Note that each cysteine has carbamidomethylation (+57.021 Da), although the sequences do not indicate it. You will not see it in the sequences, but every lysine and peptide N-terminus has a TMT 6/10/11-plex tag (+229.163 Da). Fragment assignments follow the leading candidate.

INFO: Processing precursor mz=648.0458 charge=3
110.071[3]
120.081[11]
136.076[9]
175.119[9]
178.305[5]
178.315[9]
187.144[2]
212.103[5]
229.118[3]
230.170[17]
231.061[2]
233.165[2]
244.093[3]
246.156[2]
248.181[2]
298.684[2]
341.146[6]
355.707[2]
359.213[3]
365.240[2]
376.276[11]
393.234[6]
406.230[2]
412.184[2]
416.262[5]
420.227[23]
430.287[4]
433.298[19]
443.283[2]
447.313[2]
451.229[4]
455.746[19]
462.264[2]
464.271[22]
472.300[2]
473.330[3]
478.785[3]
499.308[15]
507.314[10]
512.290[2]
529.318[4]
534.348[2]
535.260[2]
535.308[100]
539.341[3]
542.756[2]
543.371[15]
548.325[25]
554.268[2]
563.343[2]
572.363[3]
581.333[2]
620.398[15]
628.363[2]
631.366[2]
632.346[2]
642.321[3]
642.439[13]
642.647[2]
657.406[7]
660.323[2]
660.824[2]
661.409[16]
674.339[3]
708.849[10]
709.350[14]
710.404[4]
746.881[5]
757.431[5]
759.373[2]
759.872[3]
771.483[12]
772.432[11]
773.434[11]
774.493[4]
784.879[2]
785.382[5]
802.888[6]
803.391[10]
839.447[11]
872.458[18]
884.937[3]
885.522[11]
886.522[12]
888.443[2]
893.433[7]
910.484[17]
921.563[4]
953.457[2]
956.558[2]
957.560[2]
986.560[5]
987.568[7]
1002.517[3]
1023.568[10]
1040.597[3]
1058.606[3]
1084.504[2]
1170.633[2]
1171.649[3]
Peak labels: {"y(1)": 175.12, "y(2)": 246.16, "y(4)": 416.26, "y(6)": 657.41, "y(7)": 772.43, "y(9)": 986.56, "y(11)": 1171.65, "b(2)": 430.29, "b(3)": 543.37, "b(4)": 642.44, "b(5)": 771.48, "b(6)": 885.52, "b(7)": 956.56, "whole tag": 230.17, "b(6) isotope": 886.52, "b(7) isotope": 957.56}
Peptide candidates:
#1 SLLVENATIDQLGIAR | 90%
Chemical formula: C82[13C]4H149N22[15N]O27
Bond coverage: 11 of 15
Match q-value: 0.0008
Precursor neutral mass: 1941.116 Da
Peptide ends: one end was not made by the enzyme
Stretches of unproven order: S1-L2, T8-I9, Q11-L12, G13-I14

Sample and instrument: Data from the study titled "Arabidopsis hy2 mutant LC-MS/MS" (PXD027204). Sample organism: Arabidopsis thaliana. The protease here was trypsin. The instrument in this experiment was Orbitrap Fusion Lumos; ions were fragmented by HCD.